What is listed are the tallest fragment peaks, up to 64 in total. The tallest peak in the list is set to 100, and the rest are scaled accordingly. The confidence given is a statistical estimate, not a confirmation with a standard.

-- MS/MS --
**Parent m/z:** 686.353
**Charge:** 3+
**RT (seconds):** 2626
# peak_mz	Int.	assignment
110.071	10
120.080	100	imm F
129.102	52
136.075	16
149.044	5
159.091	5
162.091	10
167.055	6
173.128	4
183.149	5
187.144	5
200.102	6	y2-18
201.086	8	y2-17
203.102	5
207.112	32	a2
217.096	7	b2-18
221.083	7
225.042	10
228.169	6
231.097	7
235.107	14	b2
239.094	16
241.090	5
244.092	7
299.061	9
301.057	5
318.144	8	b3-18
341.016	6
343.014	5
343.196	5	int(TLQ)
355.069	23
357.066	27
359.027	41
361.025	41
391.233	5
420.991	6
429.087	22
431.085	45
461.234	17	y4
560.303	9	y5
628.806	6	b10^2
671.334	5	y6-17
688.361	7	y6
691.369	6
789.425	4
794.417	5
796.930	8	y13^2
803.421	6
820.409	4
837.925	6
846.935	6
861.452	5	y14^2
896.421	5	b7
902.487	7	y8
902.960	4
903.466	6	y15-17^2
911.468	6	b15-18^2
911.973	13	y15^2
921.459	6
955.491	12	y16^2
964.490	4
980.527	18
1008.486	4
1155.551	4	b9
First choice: FSTEFQRMKTLQVKDQA (near certain)
Molecular formula: C90H145N25O28S; Monoisotopic mass: 2056.0412 Da; Intensity explained: 37%; Backbone bonds with an ion: 10 of 16; Source protein: Macrophage-expressed gene 1 protein (MPEG1, Q2M385); Protein positions: 129-145; Observed mass: 2056.037 Da; Order not fixed by the main ion series: F5-R7, M8-K9, K14-A17

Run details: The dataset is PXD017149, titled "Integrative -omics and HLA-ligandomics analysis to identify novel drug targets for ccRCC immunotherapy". Organism: Homo sapiens. Sample conditions: material: tumor tissue; clinical group: clear cell renal cell carcinoma; extract: HLA class II peptides (Tü39 and L243 immunoprecipitation). A protease was not used on the sample before the peptides were measured. Precursors were fragmented using HCD; instrument: LTQ Orbitrap.